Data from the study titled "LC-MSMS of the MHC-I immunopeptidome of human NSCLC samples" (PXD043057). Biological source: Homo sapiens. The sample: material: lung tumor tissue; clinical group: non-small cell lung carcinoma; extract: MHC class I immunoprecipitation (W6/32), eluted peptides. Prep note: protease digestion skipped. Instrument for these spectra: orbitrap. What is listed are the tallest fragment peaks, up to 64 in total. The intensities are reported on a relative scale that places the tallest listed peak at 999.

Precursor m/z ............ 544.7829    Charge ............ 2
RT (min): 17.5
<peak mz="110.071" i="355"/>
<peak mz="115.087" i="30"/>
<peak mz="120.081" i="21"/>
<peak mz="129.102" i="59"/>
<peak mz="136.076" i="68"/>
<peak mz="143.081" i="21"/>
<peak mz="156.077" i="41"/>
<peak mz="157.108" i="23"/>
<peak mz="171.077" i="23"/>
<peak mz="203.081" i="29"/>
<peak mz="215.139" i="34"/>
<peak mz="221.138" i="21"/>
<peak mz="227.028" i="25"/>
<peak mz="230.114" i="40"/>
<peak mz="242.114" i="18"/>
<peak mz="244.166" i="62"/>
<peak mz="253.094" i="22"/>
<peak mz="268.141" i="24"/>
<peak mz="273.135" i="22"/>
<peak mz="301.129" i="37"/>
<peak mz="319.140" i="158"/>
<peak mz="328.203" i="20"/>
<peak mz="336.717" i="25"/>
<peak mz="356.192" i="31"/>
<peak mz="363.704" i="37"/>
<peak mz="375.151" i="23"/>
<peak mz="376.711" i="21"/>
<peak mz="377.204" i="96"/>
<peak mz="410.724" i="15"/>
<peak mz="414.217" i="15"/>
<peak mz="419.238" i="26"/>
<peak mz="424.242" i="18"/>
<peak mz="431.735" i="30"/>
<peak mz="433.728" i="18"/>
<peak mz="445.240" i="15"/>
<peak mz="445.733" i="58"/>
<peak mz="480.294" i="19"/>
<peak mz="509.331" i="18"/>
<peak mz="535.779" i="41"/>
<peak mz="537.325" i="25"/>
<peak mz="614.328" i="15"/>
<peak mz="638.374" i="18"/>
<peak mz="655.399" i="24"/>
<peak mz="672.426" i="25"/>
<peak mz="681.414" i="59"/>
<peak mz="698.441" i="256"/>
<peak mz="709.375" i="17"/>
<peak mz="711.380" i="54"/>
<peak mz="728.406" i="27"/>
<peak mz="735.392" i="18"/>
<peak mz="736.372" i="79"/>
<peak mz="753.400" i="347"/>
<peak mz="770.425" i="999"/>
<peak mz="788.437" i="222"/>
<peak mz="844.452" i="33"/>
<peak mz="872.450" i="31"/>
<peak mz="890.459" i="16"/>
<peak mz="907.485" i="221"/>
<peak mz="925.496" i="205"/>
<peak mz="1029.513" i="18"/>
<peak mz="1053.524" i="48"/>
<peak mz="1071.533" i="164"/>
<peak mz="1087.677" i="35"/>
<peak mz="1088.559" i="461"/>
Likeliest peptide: RQRITDHY
Conf.: good, 90%
Precursor mass error: -1.0 ppm
From protein: PHD finger protein 10 (PHF10, Q8WUB8)
Location: 170-177
Taxon: Homo sapiens
Neutral mass: 1087.551 Da
Order not fixed by the main ion series: R1-T5
Marked peaks:
b6 770.425
prec 1088.559
immonium H 110.071
b6-NH3 753.400
b7 907.485
y2 319.140
b6-NH3 2+ 377.204
immonium Y 136.076
b7-NH3 2+ 445.733
prec-H2O 2+ 535.779
y2-H2O 301.129
int(IT) 215.139
b4-NH3 537.325
b5 655.399
b2-NH3 268.141
int(DH) 253.094
b6-H2O 2+ 376.711
b5 2+ 328.203
b3-NH3 424.242
b5-NH3 638.374
b7-NH3 890.459
b7-H2O 2+ 445.240